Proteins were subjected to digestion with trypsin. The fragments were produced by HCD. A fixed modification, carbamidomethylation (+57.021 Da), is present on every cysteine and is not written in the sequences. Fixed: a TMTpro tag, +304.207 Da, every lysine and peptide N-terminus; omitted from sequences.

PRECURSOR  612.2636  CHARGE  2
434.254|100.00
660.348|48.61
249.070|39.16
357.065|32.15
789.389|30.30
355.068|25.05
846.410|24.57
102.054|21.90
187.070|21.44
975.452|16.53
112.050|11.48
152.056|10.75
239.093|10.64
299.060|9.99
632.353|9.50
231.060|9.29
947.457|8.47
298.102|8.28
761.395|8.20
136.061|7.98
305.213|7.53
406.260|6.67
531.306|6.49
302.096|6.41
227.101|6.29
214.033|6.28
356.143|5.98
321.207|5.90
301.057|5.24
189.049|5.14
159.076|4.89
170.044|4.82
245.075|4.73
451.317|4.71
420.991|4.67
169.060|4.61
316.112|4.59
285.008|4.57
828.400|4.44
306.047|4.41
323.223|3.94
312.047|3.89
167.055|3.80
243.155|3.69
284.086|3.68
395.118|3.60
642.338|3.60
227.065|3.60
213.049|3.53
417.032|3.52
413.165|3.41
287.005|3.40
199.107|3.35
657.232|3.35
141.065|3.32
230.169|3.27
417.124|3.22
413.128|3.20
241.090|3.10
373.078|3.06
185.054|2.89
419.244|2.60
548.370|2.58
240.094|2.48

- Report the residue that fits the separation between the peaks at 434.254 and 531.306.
  A difference of 97.052 is observed; it matches proline (P), residue mass 97.053.

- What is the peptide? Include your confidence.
  EPEEGEDD, near certain

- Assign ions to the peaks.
  434.25 -> b1 | 660.35 -> b3 | 249.07 -> y2 | 789.39 -> b4 | 846.41 -> b5 | 102.05 -> E immonium | 187.07 -> int. EG | 975.45 -> b6 | 632.35 -> a3 | 231.06 -> y2-H2O | 947.46 -> a6 | 298.10 -> int. EEG-H2O | 761.40 -> a4 | 305.21 -> intact tag | 406.26 -> a1 | 531.31 -> b2 | 302.10 -> int. GED | 227.10 -> int. PE | 356.14 -> int. PEE | 159.08 -> int. EG-CO | 245.08 -> int. ED | 169.06 -> int. EG-H2O | 316.11 -> int. EEG | 828.40 -> b5-H2O | 284.09 -> int. GED-H2O | 642.34 -> b3-H2O | 227.07 -> int. ED-H2O | 413.17 -> int. PEEG | 199.11 -> int. PE-CO | 657.23 -> int. PEEGED | 417.12 -> y4-H2O

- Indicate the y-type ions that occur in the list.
  y2.

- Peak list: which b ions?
  b1, b2, b3, b4, b5 and b6.

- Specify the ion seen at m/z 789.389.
  The peak at m/z 789.389 comes from b4, that is, the first 4 residues (EPEE), charge 1+.